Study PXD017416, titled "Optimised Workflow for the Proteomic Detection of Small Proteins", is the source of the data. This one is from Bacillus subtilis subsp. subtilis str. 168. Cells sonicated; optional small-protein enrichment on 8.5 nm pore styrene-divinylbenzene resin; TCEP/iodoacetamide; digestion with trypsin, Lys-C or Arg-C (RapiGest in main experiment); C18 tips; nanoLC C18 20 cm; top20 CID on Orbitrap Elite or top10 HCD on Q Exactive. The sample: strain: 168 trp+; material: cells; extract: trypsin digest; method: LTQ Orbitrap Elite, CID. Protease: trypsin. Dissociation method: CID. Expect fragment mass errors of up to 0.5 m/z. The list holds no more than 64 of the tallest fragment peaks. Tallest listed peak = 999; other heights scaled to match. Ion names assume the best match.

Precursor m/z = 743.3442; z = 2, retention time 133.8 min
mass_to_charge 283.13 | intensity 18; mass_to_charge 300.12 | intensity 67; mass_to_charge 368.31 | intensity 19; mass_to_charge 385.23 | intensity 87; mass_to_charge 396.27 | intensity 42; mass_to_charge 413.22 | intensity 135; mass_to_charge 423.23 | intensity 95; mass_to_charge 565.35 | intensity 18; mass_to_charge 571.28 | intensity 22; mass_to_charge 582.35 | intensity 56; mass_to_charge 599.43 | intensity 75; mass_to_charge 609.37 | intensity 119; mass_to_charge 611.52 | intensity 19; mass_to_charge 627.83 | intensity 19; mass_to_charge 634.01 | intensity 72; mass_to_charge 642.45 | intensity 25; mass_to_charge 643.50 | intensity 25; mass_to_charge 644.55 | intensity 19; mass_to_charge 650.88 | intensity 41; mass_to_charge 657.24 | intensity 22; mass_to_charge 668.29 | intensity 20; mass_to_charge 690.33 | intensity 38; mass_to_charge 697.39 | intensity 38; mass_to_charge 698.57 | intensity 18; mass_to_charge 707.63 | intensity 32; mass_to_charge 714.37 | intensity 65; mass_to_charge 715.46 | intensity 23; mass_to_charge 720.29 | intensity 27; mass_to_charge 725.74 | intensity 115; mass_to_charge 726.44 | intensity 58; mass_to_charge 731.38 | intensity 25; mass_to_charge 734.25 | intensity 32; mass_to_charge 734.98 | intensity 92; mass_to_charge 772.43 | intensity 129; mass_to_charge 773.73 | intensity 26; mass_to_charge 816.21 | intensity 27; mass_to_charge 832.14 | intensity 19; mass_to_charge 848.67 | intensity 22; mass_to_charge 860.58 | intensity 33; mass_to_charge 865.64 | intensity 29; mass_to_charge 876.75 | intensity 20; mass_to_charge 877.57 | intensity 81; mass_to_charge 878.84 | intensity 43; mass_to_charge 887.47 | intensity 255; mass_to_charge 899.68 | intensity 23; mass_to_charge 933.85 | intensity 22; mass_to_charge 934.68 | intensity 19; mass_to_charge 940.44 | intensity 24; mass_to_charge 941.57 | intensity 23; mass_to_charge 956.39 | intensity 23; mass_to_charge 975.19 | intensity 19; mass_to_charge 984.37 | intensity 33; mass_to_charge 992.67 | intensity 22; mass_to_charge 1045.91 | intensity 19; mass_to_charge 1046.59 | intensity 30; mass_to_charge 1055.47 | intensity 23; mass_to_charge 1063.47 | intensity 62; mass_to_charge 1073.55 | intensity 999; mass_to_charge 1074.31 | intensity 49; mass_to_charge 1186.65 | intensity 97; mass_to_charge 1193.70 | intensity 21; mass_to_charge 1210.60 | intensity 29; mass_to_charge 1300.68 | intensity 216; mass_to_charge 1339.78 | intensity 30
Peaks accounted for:
y7	1073.55
y6	887.47
y9	1300.68
b4	413.22
y5	772.43
y4	609.37
y8	1186.65
y3	423.23
a4	385.23
b7	877.57
b5	599.43
b3	300.12
b6	714.37
b8	1063.47
b5-NH3	582.35
b4-NH3	396.27
y9 2+	650.88
b6-NH3	697.39
b8-NH3	1046.59
b10	1339.78
b9	1210.60
b6 isotope	715.46
y7-H2O	1055.47
b9-NH3	1193.70
b6-NH3 isotope	698.57
b3-NH3	283.13
Possible peptides:
- GQNIWDYWFEK (confident)
Mods: none; Mass error: +0.9 ppm; Intensity explained: 71%; Bond coverage: 9 of 10; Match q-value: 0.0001; From protein: 6-phospho-beta-glucosidase GmuD (gmuD, O05508); Taxon: Bacillus subtilis